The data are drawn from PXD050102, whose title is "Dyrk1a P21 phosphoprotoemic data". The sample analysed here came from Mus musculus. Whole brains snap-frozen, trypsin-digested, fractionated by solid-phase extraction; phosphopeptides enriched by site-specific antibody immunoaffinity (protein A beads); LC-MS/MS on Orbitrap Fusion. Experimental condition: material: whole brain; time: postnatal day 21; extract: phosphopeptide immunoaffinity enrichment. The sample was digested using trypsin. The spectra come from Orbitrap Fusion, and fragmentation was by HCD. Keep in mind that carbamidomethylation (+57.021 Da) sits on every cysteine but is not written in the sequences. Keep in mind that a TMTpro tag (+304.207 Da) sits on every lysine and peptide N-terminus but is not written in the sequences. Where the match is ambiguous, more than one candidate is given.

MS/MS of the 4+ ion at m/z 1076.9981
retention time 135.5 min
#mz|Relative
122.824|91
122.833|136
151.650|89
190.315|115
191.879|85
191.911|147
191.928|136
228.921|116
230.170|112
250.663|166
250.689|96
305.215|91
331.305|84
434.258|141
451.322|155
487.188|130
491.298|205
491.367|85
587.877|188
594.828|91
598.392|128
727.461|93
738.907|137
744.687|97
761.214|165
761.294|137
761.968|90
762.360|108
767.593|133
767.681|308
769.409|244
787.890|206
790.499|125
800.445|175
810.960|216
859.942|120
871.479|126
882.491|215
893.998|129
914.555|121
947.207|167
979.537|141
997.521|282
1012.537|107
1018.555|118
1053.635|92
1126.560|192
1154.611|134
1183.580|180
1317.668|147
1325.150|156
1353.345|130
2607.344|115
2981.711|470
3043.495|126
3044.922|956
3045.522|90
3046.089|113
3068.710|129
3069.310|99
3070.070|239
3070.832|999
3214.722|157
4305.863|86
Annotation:
  305.215 cleaved tag
  434.258 b(1)
  451.322 y(1)
  598.392 y(2)
  738.907 y(10)-H3PO4 2+
  769.409 b(4)
  787.890 y(10) 2+
  800.445 y(4)
  871.479 y(5)
  882.491 b(5)
  997.521 b(6)
  1126.560 b(7)
  1154.611 y(7)
  1183.580 b(8)
What it could be: {"ESTFLDEGPNEQEIT(ph)PLQHT(ph)PRS(ph)PWASDFK": 0.75, "something unlisted": 0.25}
Measured neutral mass: 4303.963 Da